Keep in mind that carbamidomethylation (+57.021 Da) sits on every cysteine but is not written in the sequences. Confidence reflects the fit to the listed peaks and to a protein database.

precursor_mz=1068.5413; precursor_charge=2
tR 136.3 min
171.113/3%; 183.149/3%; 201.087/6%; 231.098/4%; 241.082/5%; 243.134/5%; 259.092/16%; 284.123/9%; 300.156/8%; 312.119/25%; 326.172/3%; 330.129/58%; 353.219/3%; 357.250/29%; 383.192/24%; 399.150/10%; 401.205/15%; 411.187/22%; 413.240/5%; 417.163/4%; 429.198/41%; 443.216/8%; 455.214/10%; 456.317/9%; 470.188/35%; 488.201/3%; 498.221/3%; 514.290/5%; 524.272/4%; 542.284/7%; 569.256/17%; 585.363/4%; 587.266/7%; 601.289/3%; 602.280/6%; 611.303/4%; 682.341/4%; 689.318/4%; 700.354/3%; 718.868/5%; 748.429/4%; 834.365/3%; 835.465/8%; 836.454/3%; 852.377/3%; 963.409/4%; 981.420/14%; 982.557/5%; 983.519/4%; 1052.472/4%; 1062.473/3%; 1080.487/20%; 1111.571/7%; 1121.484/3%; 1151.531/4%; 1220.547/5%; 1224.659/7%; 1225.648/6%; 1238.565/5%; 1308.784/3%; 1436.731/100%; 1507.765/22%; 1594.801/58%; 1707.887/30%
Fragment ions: 171.113 [int AV], 201.087 [int EA], 231.098 [a2], 241.082 [b2-H2O], 243.134 [int LE], 259.092 [b2], 284.123 [int APD], 300.156 [int EAV], 312.119 [b3-H2O], 326.172 [int PDL], 330.129 [b3], 357.250 [y3], 401.205 [a4], 411.187 [b4-H2O], 413.240 [int EAVI], 429.198 [b4], 455.214 [int PDLE], 456.317 [y4], 514.290 [a5], 524.272 [b5-H2O], 542.284 [b5], 585.363 [y5], 602.280 [int PDLEF], 611.303 [b6-H2O], 682.341 [b7-H2O], 689.318 [int PDLEFS], 700.354 [b7], 718.868 [y12^2], 748.429 [y6], 835.465 [y7], 1111.571 [y9], 1224.659 [y10], 1436.731 [y12], 1507.765 [y13], 1594.801 [y14], 1707.887 [y15]
Best hit: EEAVISAPDLEFSYEVPLK, probability 99%
Elemental formula: C98H150N20O33 | Mass error: +0.3 ppm | Intensity explained: 73% | Backbone bonds with an ion: 13 of 18 | Observed mass: 2135.068 Da | Residues whose order the peaks leave open: P8-D9, E11-F12, P17-K19

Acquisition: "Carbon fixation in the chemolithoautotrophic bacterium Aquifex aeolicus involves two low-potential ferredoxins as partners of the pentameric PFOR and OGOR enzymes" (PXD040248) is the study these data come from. Biological source: Aquifex aeolicus. Sample conditions: strain: VF5; material: cells; medium: SME mineral medium with thiosulfate under H2/CO2; time: late exponential phase; extract: total protein extract (5% SDS), S-Trap digestion. The proteins underwent trypsin digestion. MS/MS on Q Exactive, fragmentation by HCD.